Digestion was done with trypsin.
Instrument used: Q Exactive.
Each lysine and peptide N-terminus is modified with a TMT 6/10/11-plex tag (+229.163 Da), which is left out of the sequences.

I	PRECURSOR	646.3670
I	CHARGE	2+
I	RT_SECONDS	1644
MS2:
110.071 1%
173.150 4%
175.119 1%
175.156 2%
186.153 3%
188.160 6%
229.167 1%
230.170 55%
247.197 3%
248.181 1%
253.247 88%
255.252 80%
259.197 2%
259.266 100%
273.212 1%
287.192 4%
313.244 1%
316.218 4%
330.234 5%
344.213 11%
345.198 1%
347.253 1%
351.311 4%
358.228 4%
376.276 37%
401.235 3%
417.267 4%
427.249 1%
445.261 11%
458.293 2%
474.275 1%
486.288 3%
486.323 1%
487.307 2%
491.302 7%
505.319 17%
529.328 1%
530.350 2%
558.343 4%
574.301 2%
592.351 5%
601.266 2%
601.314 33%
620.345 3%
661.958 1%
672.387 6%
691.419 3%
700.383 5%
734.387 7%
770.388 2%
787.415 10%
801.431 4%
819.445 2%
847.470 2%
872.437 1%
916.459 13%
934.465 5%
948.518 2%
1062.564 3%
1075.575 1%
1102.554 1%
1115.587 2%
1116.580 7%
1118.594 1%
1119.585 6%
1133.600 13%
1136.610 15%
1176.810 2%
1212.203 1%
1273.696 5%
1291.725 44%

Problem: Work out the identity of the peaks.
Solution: cleaved tag (230.170) | a1 (316.218) | b1 (344.213) | y1 (376.276) | a2 (417.267) | b2-H2O (427.249) | b2 (445.261) | y2-H2O (487.307) | y2 (505.319) | a3 (530.350) | b3 (558.343) | y3 (620.345) | b4 (672.387) | y4 (734.387) | b5-NH3 (770.388) | b5 (787.415) | y5 (847.470) | b6 (916.459) | y6 (948.518) | precursor (1291.725)

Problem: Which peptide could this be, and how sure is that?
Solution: NTINDEK
P(correct): 99%

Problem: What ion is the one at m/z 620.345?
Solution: The identity of the m/z 620.345 peak is y3: the last 3 residues (DEK), charge 1+.

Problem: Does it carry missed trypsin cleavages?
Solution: No missed cleavages.